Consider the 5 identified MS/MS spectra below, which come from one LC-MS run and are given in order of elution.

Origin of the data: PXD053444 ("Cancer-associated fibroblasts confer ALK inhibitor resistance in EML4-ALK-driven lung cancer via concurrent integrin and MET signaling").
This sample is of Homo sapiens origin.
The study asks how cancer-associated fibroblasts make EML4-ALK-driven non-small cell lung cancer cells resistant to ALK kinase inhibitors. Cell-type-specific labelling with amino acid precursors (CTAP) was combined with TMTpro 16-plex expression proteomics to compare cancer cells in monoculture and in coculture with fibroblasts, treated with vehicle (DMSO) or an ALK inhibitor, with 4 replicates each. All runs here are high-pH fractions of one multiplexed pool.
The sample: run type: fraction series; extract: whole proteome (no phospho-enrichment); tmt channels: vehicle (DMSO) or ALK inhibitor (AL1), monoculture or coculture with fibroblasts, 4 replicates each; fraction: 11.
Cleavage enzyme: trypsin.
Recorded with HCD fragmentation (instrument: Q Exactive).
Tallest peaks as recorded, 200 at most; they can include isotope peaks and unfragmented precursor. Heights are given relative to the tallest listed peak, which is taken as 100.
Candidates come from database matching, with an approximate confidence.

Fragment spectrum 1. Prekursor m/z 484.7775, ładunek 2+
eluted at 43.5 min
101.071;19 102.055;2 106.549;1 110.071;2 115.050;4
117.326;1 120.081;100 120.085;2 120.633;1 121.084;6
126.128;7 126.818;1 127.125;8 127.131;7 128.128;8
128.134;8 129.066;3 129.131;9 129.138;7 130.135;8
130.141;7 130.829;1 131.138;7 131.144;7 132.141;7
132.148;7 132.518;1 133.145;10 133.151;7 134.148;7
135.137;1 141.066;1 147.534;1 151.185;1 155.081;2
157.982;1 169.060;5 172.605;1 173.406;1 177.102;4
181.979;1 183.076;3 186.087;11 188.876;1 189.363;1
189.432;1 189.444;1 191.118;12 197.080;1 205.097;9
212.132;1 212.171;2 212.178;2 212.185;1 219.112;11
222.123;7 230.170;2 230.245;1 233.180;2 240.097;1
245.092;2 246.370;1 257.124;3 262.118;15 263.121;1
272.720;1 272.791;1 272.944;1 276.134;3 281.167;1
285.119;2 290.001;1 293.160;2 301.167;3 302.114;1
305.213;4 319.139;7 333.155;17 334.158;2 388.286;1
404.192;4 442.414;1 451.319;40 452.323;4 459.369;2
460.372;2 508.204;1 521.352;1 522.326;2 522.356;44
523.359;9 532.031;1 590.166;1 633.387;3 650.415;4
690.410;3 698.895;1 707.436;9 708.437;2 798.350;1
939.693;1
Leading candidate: FGGGQAK(tmtpro), probability 95%
PTMs: a TMTpro tag on K7
Neutral mass: 967.540 Da
Ions assigned: immonium Q (101.071); int. GG (115.050); immonium F (120.081); immonium F isotope (121.084); reporter (126.128); reporter (127.125); reporter (127.131); reporter (128.128); reporter (128.134); reporter (129.131); reporter (129.138); reporter (130.135); reporter (130.141); reporter (131.138); reporter (131.144); reporter (132.141); reporter (132.148); reporter (133.145); reporter (133.151); reporter (134.148); a2 (177.102); int. GQ (186.087); b2 (205.097); int. GQA (257.124); b3 (262.118); b3 isotope (263.121); cleaved tag (305.213); b4 (319.139); y1 (451.319); y1 isotope (452.323); y2 (522.356); y2 isotope (523.359); y3-NH3 (633.387); y3 (650.415); y4-NH3 (690.410); y4 (707.436); y4 isotope (708.437)

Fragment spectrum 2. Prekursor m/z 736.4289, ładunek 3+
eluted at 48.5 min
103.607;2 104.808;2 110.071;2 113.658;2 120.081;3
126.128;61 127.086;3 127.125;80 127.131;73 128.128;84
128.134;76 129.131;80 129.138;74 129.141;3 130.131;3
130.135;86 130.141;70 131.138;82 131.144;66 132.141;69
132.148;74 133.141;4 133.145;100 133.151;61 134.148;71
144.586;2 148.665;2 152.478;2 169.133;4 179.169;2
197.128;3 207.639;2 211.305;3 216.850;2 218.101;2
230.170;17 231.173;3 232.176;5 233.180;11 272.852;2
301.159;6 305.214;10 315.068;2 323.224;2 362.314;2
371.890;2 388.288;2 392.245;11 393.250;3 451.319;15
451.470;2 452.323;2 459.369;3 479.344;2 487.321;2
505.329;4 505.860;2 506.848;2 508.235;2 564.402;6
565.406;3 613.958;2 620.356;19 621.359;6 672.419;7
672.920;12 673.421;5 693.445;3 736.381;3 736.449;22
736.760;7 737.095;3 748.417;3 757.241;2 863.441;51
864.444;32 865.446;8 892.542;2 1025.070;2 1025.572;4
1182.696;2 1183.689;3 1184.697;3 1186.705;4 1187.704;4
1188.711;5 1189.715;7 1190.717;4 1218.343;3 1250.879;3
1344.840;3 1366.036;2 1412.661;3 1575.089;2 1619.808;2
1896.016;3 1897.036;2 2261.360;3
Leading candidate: (tmtpro)-SLDQDPVVRAQEIK(tmtpro) selected as M+1, probability 99%
PTMs: a TMTpro tag on the N-terminus and a TMTpro tag on K14
Neutral mass: 2206.265 Da (M+1 peak)
Ions assigned: reporter (126.128); reporter (127.125); reporter (127.131); reporter (128.128); reporter (128.134); reporter (129.131); reporter (129.138); reporter (129.141); reporter (130.131); reporter (130.135); reporter (130.141); reporter (131.138); reporter (131.144); reporter (132.141); reporter (132.148); reporter (133.141); reporter (133.145); reporter (133.151); reporter (134.148); int. PV-CO (169.133); int. PV (197.128); cleaved tag (305.214); b1 (392.245); b1 isotope (393.250); y1 (451.319); y1 isotope (452.323); b2-H2O (487.321); b2 (505.329); y2 (564.402); y2 isotope (565.406); b3 (620.356); b3 isotope (621.359); y9^2+ (672.419); y9^2+ isotope (672.920); y9^2+ 2nd isotope (673.421); y3 (693.445); b4 (748.417); b5 (863.441); b5 isotope (864.444); b5 2nd isotope (865.446); y5 (892.542)

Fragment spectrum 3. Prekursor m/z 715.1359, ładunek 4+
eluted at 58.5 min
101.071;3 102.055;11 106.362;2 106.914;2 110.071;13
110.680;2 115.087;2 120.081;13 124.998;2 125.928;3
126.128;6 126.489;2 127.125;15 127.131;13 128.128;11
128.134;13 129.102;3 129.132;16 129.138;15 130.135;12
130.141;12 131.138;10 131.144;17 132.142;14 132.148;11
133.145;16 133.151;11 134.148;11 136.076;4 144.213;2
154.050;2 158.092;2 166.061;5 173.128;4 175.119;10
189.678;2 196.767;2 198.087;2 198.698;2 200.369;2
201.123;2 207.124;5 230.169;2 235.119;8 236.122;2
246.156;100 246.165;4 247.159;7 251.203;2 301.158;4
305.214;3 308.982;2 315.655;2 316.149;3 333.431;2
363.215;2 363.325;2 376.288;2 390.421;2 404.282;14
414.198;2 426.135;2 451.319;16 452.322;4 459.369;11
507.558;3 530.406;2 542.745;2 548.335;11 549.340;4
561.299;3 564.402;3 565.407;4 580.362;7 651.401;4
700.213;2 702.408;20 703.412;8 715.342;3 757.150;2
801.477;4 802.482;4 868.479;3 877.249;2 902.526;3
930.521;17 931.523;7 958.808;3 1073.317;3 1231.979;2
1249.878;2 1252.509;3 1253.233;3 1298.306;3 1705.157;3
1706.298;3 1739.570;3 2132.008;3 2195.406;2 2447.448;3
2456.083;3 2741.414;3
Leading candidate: (tmtpro)-VSGPGVEPHGVLREVTTEFTVDAR selected as M+1, probability 90%
PTMs: a TMTpro tag on the N-terminus
Neutral mass: 2856.514 Da (M+1 peak)
Ions assigned: immonium E (102.055); immonium H (110.071); immonium F (120.081); reporter (126.128); reporter (127.125); reporter (127.131); reporter (128.128); reporter (128.134); reporter (129.132); reporter (129.138); reporter (130.135); reporter (130.141); reporter (131.138); reporter (131.144); reporter (132.142); reporter (132.148); reporter (133.145); reporter (133.151); reporter (134.148); y1-NH3 (158.092); int. VT-CO (173.128); y1 (175.119); int. VT (201.123); int. PH-CO (207.124); int. PH (235.119); int. PH isotope (236.122); y2 (246.156); y2 isotope (247.159); cleaved tag (305.214); int. TVD (316.149); a1 (376.288); b1 (404.282); b3 (548.335); b3 isotope (549.340); y5 (561.299); b5 (702.408); b5 isotope (703.412); b6 (801.477); b6 isotope (802.482); a7 (902.526); b7 (930.521); b7 isotope (931.523)

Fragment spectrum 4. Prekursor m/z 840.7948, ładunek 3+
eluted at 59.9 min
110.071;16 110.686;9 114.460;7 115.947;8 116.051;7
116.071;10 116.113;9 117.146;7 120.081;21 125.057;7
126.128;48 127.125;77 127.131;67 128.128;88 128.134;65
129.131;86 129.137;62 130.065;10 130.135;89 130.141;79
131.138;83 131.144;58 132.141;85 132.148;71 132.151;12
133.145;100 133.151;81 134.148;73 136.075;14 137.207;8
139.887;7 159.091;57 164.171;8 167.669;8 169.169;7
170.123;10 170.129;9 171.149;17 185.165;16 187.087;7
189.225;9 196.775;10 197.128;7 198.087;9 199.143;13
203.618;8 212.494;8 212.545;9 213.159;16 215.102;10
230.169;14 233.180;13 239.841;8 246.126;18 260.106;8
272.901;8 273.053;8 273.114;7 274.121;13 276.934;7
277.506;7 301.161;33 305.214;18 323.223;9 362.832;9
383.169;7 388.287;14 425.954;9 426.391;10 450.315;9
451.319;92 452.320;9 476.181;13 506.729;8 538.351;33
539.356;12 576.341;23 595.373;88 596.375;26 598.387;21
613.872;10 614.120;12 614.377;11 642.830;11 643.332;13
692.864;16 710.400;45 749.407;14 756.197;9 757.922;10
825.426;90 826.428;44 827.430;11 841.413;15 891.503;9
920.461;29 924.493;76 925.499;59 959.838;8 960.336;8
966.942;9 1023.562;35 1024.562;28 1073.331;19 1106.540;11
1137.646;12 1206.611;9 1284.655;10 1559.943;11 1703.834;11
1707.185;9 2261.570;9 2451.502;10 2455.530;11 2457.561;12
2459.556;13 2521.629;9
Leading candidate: (tmtpro)-RDPAFTYEVIVVDDGSK(tmtpro) selected as M+1, probability 99%
PTMs: a TMTpro tag on the N-terminus and a TMTpro tag on K17
Neutral mass: 2519.363 Da (M+1 peak)
Ions assigned: immonium F (120.081); reporter (126.128); reporter (127.125); reporter (127.131); reporter (128.128); reporter (128.134); reporter (129.131); reporter (129.137); reporter (130.135); reporter (130.141); reporter (131.138); reporter (131.144); reporter (132.141); reporter (132.148); reporter (132.151); reporter (133.145); reporter (133.151); reporter (134.148); immonium Y (136.075); cleaved tag (305.214); y1 (451.319); y1 isotope (452.320); y2 (538.351); y2 isotope (539.356); b2 (576.341); y3 (595.373); y3 isotope (596.375); b8^2+ (642.830); b8^2+ isotope (643.332); y4 (710.400); y5 (825.426); y5 isotope (826.428); y5 2nd isotope (827.430); b5 (891.503); y6 (924.493); y6 isotope (925.499); y7 (1023.562); y7 isotope (1024.562); b8 (1284.655)

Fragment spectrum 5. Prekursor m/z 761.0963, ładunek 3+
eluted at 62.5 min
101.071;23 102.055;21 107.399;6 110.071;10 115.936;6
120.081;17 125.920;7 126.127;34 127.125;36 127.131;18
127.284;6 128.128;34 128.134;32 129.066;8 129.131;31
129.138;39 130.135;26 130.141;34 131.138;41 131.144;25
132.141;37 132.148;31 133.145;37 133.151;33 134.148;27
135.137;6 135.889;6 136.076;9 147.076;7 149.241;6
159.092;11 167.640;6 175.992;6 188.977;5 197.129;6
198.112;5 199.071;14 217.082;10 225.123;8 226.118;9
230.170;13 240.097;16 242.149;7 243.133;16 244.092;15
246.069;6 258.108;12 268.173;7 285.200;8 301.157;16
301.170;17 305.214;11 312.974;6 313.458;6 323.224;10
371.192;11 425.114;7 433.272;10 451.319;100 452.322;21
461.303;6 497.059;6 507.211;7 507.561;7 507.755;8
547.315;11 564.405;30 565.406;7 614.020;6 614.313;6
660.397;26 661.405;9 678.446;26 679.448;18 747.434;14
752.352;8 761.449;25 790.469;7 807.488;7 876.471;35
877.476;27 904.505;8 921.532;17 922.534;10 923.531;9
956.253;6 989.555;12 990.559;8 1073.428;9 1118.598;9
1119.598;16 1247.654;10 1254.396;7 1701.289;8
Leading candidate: (tmtpro)-QNLSELEQLNENLK(tmtpro) selected as M+1, probability 99%
PTMs: a TMTpro tag on the N-terminus and a TMTpro tag on K14
Neutral mass: 2280.267 Da (M+1 peak)
Ions assigned: immonium Q (101.071); immonium E (102.055); reporter (126.127); reporter (127.125); reporter (127.131); reporter (128.128); reporter (128.134); reporter (129.131); reporter (129.138); reporter (130.135); reporter (130.141); reporter (131.138); reporter (131.144); reporter (132.141); reporter (132.148); reporter (133.145); reporter (133.151); reporter (134.148); cleaved tag (305.214); int. LEQ (371.192); b1 (433.272); y1 (451.319); y1 isotope (452.322); b2 (547.315); y2 (564.405); y2 isotope (565.406); b3 (660.397); b3 isotope (661.405); y3 (678.446); y3 isotope (679.448); b4 (747.434); y4-NH3 (790.469); y4 (807.488); b5 (876.471); b5 isotope (877.476); y5-NH3 (904.505); y5 (921.532); y5 isotope (922.534); y5 2nd isotope (923.531); b6 (989.555); b6 isotope (990.559); b7 (1118.598); b7 isotope (1119.598)